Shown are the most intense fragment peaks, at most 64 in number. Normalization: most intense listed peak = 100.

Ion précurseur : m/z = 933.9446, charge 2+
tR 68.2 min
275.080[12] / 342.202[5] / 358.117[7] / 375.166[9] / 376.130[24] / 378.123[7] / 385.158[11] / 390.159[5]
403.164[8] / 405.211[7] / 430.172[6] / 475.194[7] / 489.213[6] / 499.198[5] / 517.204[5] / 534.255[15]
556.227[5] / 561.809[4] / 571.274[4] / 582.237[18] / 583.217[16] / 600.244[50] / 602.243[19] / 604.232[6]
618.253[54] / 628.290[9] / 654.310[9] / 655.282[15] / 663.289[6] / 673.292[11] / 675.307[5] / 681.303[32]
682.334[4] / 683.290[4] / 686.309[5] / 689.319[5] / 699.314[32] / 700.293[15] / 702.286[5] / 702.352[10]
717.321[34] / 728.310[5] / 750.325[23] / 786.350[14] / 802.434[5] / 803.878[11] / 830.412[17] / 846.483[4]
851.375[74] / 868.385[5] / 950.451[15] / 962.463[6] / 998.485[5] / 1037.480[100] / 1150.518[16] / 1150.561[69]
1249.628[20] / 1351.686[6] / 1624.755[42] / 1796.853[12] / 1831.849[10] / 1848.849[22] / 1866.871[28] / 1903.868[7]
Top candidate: ELC[Carbamidomethyl]NTVLSVTSEETER, 99%
PTMs: carbamidomethylation on C3 | Chemical formula: C75H127N21O32S | Theoretical neutral mass: 1865.8677 Da | Precursor mass error: +3.7 ppm | Share of listed intensity explained: 68% | Bond coverage: 12 of 15 | Species: Schizosaccharomyces pombe
Peak annotations:
275.080[12] <int(C[Carbamidomethyl]N)> / 342.202[5] <none> / 358.117[7] <int(C[Carbamidomethyl]NT-H2O)> / 375.166[9] <a3> / 376.130[24] <int(C[Carbamidomethyl]NT)> / 378.123[7] <none> / 385.158[11] <b3-H2O> / 390.159[5] <none>
403.164[8] <b3> / 405.211[7] <y3> / 430.172[6] <none> / 475.194[7] <none> / 489.213[6] <a4> / 499.198[5] <b4-H2O> / 517.204[5] <b4> / 534.255[15] <y4>
556.227[5] <none> / 561.809[4] <none> / 571.274[4] <none> / 582.237[18] <none> / 583.217[16] <none> / 600.244[50] <b5-H2O> / 602.243[19] <none> / 604.232[6] <none>
618.253[54] <b5> / 628.290[9] <none> / 654.310[9] <none> / 655.282[15] <none> / 663.289[6] <y5> / 673.292[11] <none> / 675.307[5] <none> / 681.303[32] <none>
682.334[4] <none> / 683.290[4] <none> / 686.309[5] <none> / 689.319[5] <none> / 699.314[32] <b6-H2O> / 700.293[15] <b6-NH3> / 702.286[5] <none> / 702.352[10] <none>
717.321[34] <b6> / 728.310[5] <none> / 750.325[23] <y6> / 786.350[14] <none> / 802.434[5] <none> / 803.878[11] <y14-H2O(2+)> / 830.412[17] <b7> / 846.483[4] <none>
851.375[74] <y7> / 868.385[5] <none> / 950.451[15] <y8> / 962.463[6] <none> / 998.485[5] <b9-H2O> / 1037.480[100] <y9> / 1150.518[16] <none> / 1150.561[69] <y10>
1249.628[20] <y11> / 1351.686[6] <none> / 1624.755[42] <y14> / 1796.853[12] <none> / 1831.849[10] <none> / 1848.849[22] <none> / 1866.871[28] <precursor> / 1903.868[7] <none>

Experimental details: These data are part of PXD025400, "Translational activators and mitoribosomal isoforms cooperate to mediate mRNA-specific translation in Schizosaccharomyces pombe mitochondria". Sample origin: Schizosaccharomyces pombe 927. Experimental condition: material: mitochondria; extract: anti-cMyc immunoprecipitate. Proteins were proteolysed with trypsin. Acquisition instrument: timsTOF Pro.